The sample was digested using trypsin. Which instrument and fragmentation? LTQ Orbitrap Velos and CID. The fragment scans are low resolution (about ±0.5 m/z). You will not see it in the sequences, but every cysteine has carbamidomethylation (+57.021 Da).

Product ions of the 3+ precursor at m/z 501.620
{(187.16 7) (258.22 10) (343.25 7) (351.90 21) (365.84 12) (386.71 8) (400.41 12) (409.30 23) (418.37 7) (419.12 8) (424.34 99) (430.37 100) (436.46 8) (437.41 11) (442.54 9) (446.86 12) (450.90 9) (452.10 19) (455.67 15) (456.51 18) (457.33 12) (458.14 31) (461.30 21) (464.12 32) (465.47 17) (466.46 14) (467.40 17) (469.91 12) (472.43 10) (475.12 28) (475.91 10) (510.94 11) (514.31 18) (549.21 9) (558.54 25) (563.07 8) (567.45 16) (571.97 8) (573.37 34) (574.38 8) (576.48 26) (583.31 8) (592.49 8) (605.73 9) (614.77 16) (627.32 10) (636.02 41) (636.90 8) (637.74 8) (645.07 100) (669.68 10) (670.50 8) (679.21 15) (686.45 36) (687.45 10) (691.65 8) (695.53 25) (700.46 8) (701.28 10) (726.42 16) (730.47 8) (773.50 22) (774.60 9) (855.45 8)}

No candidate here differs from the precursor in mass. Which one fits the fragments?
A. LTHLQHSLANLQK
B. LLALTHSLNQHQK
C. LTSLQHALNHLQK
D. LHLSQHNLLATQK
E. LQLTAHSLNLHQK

LTHLQHSLANLQK, option A. Matched b and y ions by option: 16 for A, 3 for B, 5 for C, 7 for D and 5 for E.

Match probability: 99%
Annotation:
a2	187.16
y2-NH3	258.22
b6^2	365.84
b7-H2O^2	400.41
b7^2	409.30
y11^3	430.37
y12^3	464.12
b10^2	558.54
y5	573.37
y5 isotope	574.38
y10^2	576.48
b11^2	614.77
y11-H2O^2	636.02
y11^2	645.07
y6	686.45
y6 isotope	687.45
y12^2	695.53
b6	730.47
y7	773.50
y7 isotope	774.60